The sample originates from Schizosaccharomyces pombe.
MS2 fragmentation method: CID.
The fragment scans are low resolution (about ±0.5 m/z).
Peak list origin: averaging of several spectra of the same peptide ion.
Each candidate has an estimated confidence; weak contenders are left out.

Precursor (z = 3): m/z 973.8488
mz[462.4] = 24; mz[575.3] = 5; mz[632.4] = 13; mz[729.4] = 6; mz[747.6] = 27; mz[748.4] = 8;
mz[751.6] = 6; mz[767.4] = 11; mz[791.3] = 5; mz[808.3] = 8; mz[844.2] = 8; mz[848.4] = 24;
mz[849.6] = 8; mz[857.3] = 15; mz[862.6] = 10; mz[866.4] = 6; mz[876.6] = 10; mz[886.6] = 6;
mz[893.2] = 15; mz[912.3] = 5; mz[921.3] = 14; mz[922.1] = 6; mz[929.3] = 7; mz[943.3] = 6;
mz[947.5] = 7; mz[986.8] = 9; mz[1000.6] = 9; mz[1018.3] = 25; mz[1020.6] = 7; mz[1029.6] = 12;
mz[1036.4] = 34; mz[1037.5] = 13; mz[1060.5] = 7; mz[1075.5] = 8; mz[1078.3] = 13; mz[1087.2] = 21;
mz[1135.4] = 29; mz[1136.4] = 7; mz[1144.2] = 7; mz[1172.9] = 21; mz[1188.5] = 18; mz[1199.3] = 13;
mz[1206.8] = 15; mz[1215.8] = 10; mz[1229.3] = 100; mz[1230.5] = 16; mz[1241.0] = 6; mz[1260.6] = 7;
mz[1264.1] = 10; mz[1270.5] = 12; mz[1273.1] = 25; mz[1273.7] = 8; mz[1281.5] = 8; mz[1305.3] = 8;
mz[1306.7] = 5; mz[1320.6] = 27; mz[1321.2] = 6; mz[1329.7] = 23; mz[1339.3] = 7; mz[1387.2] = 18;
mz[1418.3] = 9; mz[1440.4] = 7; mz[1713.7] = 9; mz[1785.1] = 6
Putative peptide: IMIFGAGTAGVGIANQIVAGMVTDGLSLDK
Estimated probability: 99%
Runners-up: nothing close
PTMs: none
Formula: C128H215N33O40S2
Theoretical neutral mass: 2918.5246 Da
Share of listed intensity explained: 71%
Bond coverage: 18 of 29
Species: Schizosaccharomyces pombe
Order not shown by the fragments: I1-I3, F4-A6, G7-T8, G10-V11, A14-Q16, I17-V18, S27-D29
Assigned peaks:
462.4 y4+
575.3 y5+
632.4 y6+
729.4 y7-H2O+
747.6 y7+
748.4 y7+ 13C
751.6 b16++
791.3 b8+
848.4 y8+
849.6 y8+ 13C
857.3 b18++ or y17-H2O++
862.6 b9+
866.4 y17++
893.2 b19++
921.3 b20++
947.5 y9+
986.8 b21++
1018.3 b11+
1020.6 y21-H2O++
1029.6 y21++
1036.4 b22++
1060.5 y10-H2O+
1075.5 b12+
1078.3 b23-H2O++ or y10+
1087.2 b23++
1135.4 y11+
1136.4 y11+ 13C
1144.2 y24++
1172.9 b25++
1188.5 b13+ or y12-H2O+
1199.3 y26-H2O++
1206.8 y12+
1229.3 b26++
1264.1 b27-H2O++
1281.5 y27++
1320.6 b28-H2O++
1387.2 b29++
1785.1 b19+